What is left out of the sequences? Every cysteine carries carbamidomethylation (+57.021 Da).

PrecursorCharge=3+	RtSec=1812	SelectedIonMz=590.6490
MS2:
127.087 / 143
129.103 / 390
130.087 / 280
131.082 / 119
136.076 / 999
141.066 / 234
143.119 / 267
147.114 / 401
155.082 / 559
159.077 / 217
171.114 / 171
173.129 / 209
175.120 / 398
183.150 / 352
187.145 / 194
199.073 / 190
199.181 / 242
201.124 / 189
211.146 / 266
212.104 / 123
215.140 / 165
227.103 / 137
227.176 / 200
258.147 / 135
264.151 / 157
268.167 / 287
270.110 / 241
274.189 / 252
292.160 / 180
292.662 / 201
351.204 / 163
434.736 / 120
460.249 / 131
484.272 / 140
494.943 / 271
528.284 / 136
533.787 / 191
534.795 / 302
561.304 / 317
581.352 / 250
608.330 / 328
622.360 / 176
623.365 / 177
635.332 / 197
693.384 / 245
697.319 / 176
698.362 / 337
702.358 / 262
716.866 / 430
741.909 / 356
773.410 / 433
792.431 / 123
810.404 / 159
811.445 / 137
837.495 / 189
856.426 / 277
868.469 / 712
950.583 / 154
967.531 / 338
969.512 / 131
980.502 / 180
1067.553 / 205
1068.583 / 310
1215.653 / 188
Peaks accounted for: y1 +R at 175.120; y2 +V at 274.189; y4 +GE at 460.249; y5 +T at 561.304; y6 +H at 698.362; y7 +L at 811.445; y8 +G at 868.469; y8++ at 434.736; y9 +V at 967.531; y9++ at 484.272; y10 +T at 1068.583; y10++ at 534.795; y11 +F at 1215.653; y11++ at 608.330; y13++ +GL at 693.384; y14++ +P at 741.909; y14+++ at 494.943; b2 +AS at 159.077; b2-H2O at 141.066; b3-H2O at 270.110; a2 at 131.082; int. TVG at 258.147; int. PGL at 268.167
Possible sequences:
1. ASEPGLFTVGLHTGEVR (very strong, 99%)
Molecular formula: C78H124N22O25; Theoretical neutral mass: 1768.9108 Da; Mass error: +8.1 ppm; Backbone bonds with an ion: 13 of 16; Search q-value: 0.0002; Precursor neutral mass: 1768.925 Da; Residues whose order the peaks leave open: A1-S2, G5-L6, G14-E15

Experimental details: The sample was prepared from Equus caballus. Conditions of this sample: material: airway mucus from bronchoalveolar lavage fluid; extract: Alcian Blue precipitated mucus pellet, FASP tryptic digest. Peptides were produced with trypsin as the protease. Data were collected with HCD fragmentation on Q Exactive HF.